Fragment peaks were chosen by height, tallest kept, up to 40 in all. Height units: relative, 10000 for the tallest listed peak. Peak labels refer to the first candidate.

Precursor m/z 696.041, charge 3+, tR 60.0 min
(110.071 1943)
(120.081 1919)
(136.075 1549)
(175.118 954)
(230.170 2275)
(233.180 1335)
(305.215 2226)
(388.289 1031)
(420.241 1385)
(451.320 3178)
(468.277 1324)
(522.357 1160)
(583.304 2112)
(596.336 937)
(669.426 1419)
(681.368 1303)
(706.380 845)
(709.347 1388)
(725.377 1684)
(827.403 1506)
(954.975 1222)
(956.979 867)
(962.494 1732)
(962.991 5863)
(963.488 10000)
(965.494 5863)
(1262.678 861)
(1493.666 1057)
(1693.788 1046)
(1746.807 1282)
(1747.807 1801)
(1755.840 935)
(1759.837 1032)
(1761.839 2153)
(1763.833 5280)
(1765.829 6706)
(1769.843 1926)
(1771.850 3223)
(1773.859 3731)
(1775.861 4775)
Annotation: y1 +K(tmtpro) = 451.32; y2 +A = 522.36; y3 +F = 669.43; y8 = 1262.68; y9^2+ +V = 681.37; b1 +(tmtpro)-Y = 468.28; b2 +Q = 596.34; b3 +E = 725.38; imm(F) = 120.08; imm(Y) = 136.08; cleaved tag = 305.22
Leading candidate: (tmtpro)-YQEVTNNLEFAK(tmtpro) and a sodium ion in place of a proton (+21.982 Da), position not fixed by the fragments
Match probability: 0.90
Alternative assignments: -
Protein match: Caprin-1 (CAPRIN1, Q14444) | Taxon: Homo sapiens | Precursor neutral mass: 2085.101 Da

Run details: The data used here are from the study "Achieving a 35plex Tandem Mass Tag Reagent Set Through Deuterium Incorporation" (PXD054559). The material is from Homo sapiens. Recorded for this sample: material: cells. Proteolysis was carried out with trypsin. Note that fragmentation was by HCD.